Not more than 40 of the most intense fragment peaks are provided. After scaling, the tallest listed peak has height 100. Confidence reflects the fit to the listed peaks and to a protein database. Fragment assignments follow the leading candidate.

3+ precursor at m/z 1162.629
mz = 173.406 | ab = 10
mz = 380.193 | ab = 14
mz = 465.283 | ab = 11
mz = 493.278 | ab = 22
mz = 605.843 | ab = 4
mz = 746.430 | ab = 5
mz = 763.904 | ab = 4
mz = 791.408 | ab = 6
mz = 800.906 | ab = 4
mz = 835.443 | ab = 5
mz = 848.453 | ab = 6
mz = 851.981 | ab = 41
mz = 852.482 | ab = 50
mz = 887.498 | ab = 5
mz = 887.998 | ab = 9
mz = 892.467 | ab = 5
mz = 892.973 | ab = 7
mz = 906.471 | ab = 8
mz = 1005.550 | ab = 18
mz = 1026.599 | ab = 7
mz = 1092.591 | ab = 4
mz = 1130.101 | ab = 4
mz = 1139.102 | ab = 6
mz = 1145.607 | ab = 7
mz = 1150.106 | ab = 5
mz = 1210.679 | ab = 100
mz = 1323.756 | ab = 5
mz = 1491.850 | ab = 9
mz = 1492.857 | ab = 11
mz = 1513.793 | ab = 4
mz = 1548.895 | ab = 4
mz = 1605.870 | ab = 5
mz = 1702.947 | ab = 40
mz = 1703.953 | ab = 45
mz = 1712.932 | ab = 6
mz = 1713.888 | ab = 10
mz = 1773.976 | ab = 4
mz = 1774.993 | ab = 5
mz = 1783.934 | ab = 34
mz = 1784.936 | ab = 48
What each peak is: none made
Sequence: no peptide assigned

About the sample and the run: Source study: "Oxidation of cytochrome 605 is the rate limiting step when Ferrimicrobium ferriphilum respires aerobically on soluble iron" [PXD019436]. Organism of origin: Ferrimicrobium acidiphilum DSM 19497. Experimental condition: strain: DSM 19497; material: cells. Protease used: trypsin. The measurements used Orbitrap Fusion as the mass spectrometer and HCD for fragmentation.